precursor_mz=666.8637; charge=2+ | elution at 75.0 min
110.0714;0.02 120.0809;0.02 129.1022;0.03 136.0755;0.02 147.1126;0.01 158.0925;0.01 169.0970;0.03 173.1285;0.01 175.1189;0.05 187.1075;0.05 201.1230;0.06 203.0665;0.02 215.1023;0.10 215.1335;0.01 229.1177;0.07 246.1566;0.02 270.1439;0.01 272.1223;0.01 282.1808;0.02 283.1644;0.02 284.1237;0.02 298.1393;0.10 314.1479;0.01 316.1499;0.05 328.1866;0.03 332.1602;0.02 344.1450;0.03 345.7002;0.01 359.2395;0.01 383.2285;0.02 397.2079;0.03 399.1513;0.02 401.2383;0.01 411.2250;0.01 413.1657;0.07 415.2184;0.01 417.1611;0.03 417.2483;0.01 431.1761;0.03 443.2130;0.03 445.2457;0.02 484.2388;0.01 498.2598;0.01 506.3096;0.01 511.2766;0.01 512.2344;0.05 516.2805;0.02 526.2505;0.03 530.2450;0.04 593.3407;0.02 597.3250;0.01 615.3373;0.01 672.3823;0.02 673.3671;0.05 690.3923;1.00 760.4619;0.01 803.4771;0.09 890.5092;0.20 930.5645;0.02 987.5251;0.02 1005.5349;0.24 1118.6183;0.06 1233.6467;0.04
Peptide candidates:
1. VDIDSIPSFIAR (almost certain)
Chemical formula: C60H97N15O19 | Bond coverage: 11 of 11 | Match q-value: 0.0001 | Protein: L-serine dehydratase (VC_1300, Q9KSF6) | Position in protein: 78-89 | Species: Vibrio cholerae | Stretches of unproven order: none
Assignments: y1 at 175.12; y2 at 246.16; y3 at 359.24; y4 at 506.31; y5 at 593.34; y6 at 690.39; y6++ at 345.70; y7 at 803.48; y8 at 890.51; y9 at 1005.53; y10 at 1118.62; y11 at 1233.65; b2 at 215.10; b3 at 328.19; b4 at 443.21; b5 at 530.25; y1-NH3 at 158.09; y6-H2O at 672.38; y6-NH3 at 673.37; y9-H2O at 987.53; b5-H2O at 512.23; a2 at 187.11; a4 at 415.22; SI-CO internal at 173.13; SI internal at 201.12; DS internal at 203.07; DI internal at 229.12; IDS-H2O internal at 298.14; PSF-H2O internal at 314.15; IDS internal at 316.15; PSF internal at 332.16; DID internal at 344.15; DIDS internal at 431.18; IPSF internal at 445.25; PSFIA internal at 516.28; F immonium at 120.08

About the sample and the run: Organism of origin: Vibrio cholerae O1 biovar El Tor str. N16961. The sample: material: cell lysate immunoprecipitate; genotype: wild type with empty vector control; treatment: anti-FLAG pull-down; medium: LB; time: mid-log phase. The peptides result from digestion with trypsin. MS instrument: Q Exactive Plus | fragmentation: HCD.